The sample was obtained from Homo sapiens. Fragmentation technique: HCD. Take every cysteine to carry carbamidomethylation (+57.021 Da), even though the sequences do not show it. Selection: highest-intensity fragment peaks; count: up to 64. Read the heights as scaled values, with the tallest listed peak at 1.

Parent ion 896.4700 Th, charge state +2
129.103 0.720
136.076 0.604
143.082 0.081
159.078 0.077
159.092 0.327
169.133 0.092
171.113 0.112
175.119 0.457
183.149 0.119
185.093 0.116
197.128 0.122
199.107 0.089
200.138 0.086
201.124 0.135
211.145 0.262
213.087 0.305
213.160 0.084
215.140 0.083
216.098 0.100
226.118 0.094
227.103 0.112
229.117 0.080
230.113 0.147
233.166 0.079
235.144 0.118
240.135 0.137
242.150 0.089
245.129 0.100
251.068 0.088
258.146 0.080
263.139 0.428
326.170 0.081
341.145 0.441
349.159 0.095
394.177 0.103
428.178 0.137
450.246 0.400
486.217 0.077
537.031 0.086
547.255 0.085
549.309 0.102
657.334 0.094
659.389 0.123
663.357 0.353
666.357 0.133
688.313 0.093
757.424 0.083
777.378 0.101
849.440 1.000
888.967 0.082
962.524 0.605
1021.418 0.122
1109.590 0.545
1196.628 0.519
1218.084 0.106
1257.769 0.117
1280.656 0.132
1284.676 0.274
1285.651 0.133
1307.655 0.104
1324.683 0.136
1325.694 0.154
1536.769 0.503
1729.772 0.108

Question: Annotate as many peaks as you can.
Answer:
143.082 → b2
159.092 → imm. W
175.119 → y1
183.149 → internal LP-CO
185.093 → internal PD-CO
211.145 → internal LP
213.087 → internal PD
216.098 → internal QS
326.170 → internal LPD
341.145 → internal PDQ
428.178 → internal PDQS
450.246 → y3
663.357 → y5
849.440 → y6
962.524 → y7
1109.590 → y8
1196.628 → y9
1307.655 → y10-NH3
1324.683 → y10
1325.694 → y10 13C
1536.769 → y12

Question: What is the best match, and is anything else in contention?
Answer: AALPDQSFLWNVFQR - 99%

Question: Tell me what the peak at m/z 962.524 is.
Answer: Ion: y7. m/z: 962.524. Corresponds to the last 7 residues (LWNVFQR), charge 1+.

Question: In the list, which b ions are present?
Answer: b2.